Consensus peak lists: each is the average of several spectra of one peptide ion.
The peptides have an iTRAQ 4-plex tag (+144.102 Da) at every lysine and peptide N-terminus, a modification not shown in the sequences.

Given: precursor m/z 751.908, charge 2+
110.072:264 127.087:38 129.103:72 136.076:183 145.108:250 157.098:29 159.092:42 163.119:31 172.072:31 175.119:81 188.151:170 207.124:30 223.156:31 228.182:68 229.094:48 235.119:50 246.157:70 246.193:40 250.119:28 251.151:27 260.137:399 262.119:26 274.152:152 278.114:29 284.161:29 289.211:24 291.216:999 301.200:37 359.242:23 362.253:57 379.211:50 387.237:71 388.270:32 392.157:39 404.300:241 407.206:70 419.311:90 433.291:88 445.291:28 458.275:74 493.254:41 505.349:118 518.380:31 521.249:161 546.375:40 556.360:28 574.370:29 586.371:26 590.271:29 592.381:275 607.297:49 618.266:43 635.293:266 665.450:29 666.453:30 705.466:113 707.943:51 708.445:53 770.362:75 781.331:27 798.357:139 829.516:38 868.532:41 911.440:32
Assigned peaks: [(291.216, "y1 +K"), (404.300, "y2 +I"), (505.349, "y3 +T"), (592.381, "y4 +S"), (705.466, "y5 +I"), (868.532, "y6 +Y"), (260.137, "b1 +D"), (407.206, "b2 +F"), (521.249, "b3 +N"), (635.293, "b4 +N"), (798.357, "b5 +Y"), (911.440, "b6 +I"), (574.370, "y4-H2O"), (618.266, "b4-NH3"), (781.331, "b5-NH3"), (379.211, "a2"), (493.254, "a3"), (607.297, "a4"), (770.362, "a5"), (229.094, "int NN"), (250.119, "int NY-CO"), (262.119, "int FN"), (278.114, "int NY"), (392.157, "int NNY"), (136.076, "Imm-Y"), (145.108, "cleaved tag")]
ID: DFNNYISTIK
Chance of being right: 0.99
Modifications: only the fixed ones; Calculated mass: 1501.8020 Da; Matched intensity: 64%; Backbone bonds with an ion: 9 of 9; Residues whose order the peaks leave open: none

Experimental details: Biological source: Plasmodium falciparum. Ions fragmented via HCD.